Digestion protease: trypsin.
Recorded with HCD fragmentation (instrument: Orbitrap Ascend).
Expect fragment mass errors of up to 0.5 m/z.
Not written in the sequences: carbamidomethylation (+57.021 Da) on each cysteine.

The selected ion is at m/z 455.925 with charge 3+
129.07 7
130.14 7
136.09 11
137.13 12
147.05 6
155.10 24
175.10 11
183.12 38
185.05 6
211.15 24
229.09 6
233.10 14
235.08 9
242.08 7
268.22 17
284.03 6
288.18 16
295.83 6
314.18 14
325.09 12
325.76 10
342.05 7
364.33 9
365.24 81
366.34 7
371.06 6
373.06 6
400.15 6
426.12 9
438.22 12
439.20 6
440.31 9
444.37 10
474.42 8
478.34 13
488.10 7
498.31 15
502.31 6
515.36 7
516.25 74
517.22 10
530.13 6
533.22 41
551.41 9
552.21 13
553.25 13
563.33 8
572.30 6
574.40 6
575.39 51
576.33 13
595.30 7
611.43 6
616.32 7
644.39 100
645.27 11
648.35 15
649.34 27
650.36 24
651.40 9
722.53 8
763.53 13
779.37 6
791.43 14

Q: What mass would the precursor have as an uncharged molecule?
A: The neutral mass is 1364.753 Da, from (m/z − 1.00728) × 3.

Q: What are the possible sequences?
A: R[+10.0083]FSDQFPLPLK[+8.0142]
Probability correct: 99%

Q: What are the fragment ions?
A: 155.10 -> y1, 268.22 -> y2, 365.24 -> y3, 183.12 -> y3^2, 478.34 -> y4, 575.39 -> y5, 288.18 -> y5^2, 722.53 -> y6, 314.18 -> b2, 516.25 -> b4, 644.39 -> b5, 791.43 -> b6, 137.13 -> y1-H2O, 498.31 -> b4-H2O, 366.34 -> y3 iso1, 517.22 -> b4 iso1, 576.33 -> y5 iso1, 645.27 -> b5 iso1